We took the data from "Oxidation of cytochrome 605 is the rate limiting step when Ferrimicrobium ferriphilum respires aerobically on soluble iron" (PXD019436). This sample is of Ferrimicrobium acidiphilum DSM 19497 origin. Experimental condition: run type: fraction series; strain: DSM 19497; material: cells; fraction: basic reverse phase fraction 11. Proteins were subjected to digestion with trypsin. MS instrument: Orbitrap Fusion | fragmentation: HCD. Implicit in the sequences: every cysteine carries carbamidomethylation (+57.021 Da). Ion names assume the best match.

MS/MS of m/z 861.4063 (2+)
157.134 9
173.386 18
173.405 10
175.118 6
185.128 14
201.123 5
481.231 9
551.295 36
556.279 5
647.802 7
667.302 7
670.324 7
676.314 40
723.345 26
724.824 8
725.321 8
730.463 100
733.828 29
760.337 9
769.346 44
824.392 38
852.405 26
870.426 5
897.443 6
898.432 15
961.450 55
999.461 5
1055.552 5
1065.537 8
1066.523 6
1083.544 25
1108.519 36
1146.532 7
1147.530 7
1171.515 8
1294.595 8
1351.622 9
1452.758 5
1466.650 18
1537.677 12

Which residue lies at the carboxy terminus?
Arginine [R].

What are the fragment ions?
175.12 y1 +R; 551.30 y5; 723.35 y7 +GD; 824.39 y8 +T; 961.45 y9 +H; 481.23 y9^2+; 1108.52 y10 +F; 1294.60 y11 +W; 647.80 y11^2+; 1351.62 y12 +G; 676.31 y12^2+; 1466.65 y13 +N(deam); 733.83 y13^2+; 1537.68 y14 +A; 769.35 y14^2+; 185.13 b2 +AL; 898.43 b8; 999.46 b9 +T; 1171.52 b11 +GD; 667.30 y12-18^2+; 724.82 y13-18^2+; 725.32 y13-17^2+; 760.34 y14-18^2+; 157.13 a2; 870.43 a8; 852.41 precursor-18^2+

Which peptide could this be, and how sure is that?
ALAN(deam)GWFHTGDGGVYR (confidence 0.99)

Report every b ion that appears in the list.
b2, b8, b9 and b11.

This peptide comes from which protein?
Long-chain-fatty-acid--CoA ligase (FEAC_01680, A0A0D8FYC7), residues 381 to 396.

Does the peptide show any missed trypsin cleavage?
None present.